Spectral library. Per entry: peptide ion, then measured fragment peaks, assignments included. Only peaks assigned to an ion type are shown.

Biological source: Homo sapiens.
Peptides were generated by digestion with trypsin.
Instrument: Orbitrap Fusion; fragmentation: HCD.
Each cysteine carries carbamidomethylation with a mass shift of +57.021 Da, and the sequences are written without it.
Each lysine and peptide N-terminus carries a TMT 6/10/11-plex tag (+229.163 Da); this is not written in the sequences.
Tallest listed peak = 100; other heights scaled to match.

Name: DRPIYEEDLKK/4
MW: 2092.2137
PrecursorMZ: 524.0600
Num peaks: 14
136.076 30 imm Y
230.170 56 tag ion
251.153 35 b2^2+
376.275 54 y1
423.813 100 y3^2+
481.327 25 y4^2+
484.270 34 b2-NH3
545.846 38 y5^2+
583.681 17 y10^3+
610.370 50 y6^2+
624.309 100 b8^2+
691.901 78 y7^2+
694.409 44 b4-NH3
796.970 28 y9^2+
Est. probability: 0.99

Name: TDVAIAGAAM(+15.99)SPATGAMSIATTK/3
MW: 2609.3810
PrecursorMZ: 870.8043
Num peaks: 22
230.170 41 tag ion
270.145 12 int(PAT)
376.276 45 y1
398.203 17 int(PATGA)
477.324 31 y2
578.371 63 y3
616.350 39 b4
649.408 100 y4
729.436 58 b5
762.493 29 y5
800.474 38 b6
849.525 56 y6
857.489 38 b7
928.532 48 b8
980.564 37 y7
999.568 59 b9
1108.628 28 y9
1109.625 34 y9 13C
1146.607 31 b10
1215.623 15 b11-H2O
1233.636 45 b11
1377.761 25 y12
Est. probability: 0.99

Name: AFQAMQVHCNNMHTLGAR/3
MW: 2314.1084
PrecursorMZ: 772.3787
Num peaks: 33
101.071 12 imm Q
104.053 17 imm M
110.071 67 imm H
175.119 22 y1
230.170 19 tag ion
301.207 14 b1
303.177 18 y3
416.260 15 y4
448.277 10 b2
517.309 22 y5
571.802 14 b8^2+
576.334 30 b3
647.371 80 b4
651.821 8 b9^2+
654.369 29 y6
655.796 32 y11^2+
750.418 11 a5
765.860 17 b11^2+
766.364 18 b11^2+ 13C
778.412 56 b5
785.409 19 y7
831.383 13 b12^2+
878.479 14 a6
899.452 19 y8
906.470 100 b6
996.471 11 y9-NH3
1005.539 69 b7
1013.495 51 y9
1156.495 15 y10-NH3
1173.525 84 y10
1293.557 9 y11-NH3
1310.583 63 y11
1409.646 11 y12
Est. probability: 0.99

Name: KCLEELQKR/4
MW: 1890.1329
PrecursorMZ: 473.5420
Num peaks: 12
175.119 48 y1
230.170 73 tag ion
374.232 15 b2^2+
387.263 63 y4^2+
430.775 19 b3^2+
451.785 17 y5^2+
495.296 45 b4^2+
515.351 20 y2-NH3
559.818 100 b5^2+
616.358 19 b6^2+
643.408 13 y3-NH3
652.864 16 y8^2+
Est. probability: 0.99

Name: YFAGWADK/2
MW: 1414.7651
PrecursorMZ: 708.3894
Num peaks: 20
120.081 10 imm F
230.170 100 tag ion
365.239 25 a1
376.276 97 y1
393.234 49 b1
491.302 16 y2
512.307 10 a2
540.303 35 b2
562.340 28 y3
611.340 34 b3
668.360 23 b4
699.384 7 p-H2O^2+
748.419 15 y4
805.442 43 y5
826.447 18 a5
854.441 21 b5
876.479 35 y6
925.479 17 b6
1023.548 49 y7
1040.504 47 b7
Est. probability: 0.99

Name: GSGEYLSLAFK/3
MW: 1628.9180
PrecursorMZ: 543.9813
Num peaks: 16
120.081 23 imm F
136.076 32 imm Y
173.128 9 int(LS-CO)
201.123 8 int(LS)
230.170 21 tag ion
376.275 75 y1
523.344 100 y2
560.288 57 b4
594.381 88 y3
695.356 8 a5
707.467 14 y4
723.352 87 b5
794.499 24 y5
836.436 24 b6
905.458 72 b7-H2O
923.468 36 b7
Est. probability: 0.99